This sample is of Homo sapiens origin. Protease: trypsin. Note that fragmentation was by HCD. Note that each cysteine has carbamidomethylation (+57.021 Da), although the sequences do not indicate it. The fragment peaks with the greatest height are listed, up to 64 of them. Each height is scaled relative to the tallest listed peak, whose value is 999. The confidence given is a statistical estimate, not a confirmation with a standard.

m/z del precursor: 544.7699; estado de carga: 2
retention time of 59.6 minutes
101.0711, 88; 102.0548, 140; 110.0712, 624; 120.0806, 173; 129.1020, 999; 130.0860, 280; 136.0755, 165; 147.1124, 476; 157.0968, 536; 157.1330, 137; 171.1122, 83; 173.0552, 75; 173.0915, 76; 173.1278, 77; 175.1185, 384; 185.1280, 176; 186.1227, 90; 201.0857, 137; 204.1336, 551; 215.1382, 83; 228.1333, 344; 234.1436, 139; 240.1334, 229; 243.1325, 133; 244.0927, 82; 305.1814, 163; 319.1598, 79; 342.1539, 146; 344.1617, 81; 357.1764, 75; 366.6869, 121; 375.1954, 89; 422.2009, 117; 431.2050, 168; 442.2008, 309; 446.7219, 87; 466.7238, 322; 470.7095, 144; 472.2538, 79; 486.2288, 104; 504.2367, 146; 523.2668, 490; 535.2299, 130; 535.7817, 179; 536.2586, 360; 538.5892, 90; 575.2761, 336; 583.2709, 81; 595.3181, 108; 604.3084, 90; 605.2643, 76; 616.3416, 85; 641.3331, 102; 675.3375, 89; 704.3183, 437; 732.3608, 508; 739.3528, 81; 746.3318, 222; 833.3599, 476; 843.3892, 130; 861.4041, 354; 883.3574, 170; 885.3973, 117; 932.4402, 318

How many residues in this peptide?
A total of 10 residues.

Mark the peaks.
102.0548 → imm(E)
129.1020 → a1
130.0860 → y1-NH3
147.1124 → y1
157.0968 → b1
173.0552 → int DG
173.0915 → int AE-CO
186.1227 → y2-H2O
201.0857 → int AE
204.1336 → y2
228.1333 → b2
319.1598 → y3
357.1764 → b3
366.6869 → y7++
422.2009 → y8-H2O++
431.2050 → y8++
466.7238 → y9++
536.2586 → p-NH3++
604.3084 → y5
675.3375 → y6
732.3608 → y7
843.3892 → y8-H2O
861.4041 → y8
885.3973 → b8
932.4402 → y9

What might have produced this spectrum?
[+43.0058]-LAEGAERDGK
Confidence: 0.99

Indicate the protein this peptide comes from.
Coatomer subunit beta' (COPB2, P35606), residues 715 to 724.

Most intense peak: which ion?
At m/z 129.1020: a1, corresponding to the first residue (L), charge 1+, minus CO.

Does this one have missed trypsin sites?
Cleavage did not occur after R7; the total is 1.